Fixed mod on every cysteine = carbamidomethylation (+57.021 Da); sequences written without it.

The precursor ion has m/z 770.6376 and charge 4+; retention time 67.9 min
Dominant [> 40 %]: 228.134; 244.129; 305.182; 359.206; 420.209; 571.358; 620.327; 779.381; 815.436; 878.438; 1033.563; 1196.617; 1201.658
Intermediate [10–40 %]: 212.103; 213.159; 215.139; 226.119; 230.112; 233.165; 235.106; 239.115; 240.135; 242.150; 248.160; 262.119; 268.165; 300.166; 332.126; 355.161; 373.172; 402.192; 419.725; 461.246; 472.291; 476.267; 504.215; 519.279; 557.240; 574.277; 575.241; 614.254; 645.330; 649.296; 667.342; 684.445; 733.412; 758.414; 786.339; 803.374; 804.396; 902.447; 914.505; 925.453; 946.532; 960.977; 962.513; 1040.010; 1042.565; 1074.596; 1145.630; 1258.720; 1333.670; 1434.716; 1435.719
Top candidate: TAAEMAGK[Carbamyl]VVSAAGWTATHYATQLTVDGTK - 0.90
Modified residues: carbamylation on K8 | Theoretical neutral mass: 3078.5080 Da | Mass error: +4.3 ppm | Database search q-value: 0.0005 | Residues whose order the peaks leave open: T1-A3, G7-K8, S11-A12, G14-A17, T22-Q23, T29-K30
Interpreted peaks:
* 305.182 = y3
* 420.209 = y4
* 1196.617 = y11
* 620.327 = y6
* 244.129 = b3
* 779.381 = b16-17(2+)
* 1033.563 = y10
* 212.103 = internal-TQ-18
* 373.172 = b4
* 519.279 = y5
* 1333.670 = y12
* 962.513 = y9
* 235.106 = internal-YA
* 215.139 = internal-LT
* 925.453 = y17(2+)
* 733.412 = y7
* 300.166 = internal-AGK[Carbamyl]
* 557.240 = b6-18
* 402.192 = b8(2+)
* 667.342 = y12(2+)
* 803.374 = b8
* 1040.010 = y20(2+)
* 332.126 = internal-AEM
* 1435.719 = y13 isotope
* 960.977 = y18(2+)
* 226.119 = b3-18
* 786.339 = b8-17
* 1434.716 = y13
* 230.112 = internal-TQ
* 248.160 = y2
* 575.241 = b6
* 614.254 = b7-18
* 242.150 = internal-QL
* 239.115 = internal-TH
* 902.447 = b9
* 355.161 = b4-18
* 504.215 = b5

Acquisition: Enzymatic digestion was performed using trypsin. MS/MS fragmentation: HCD.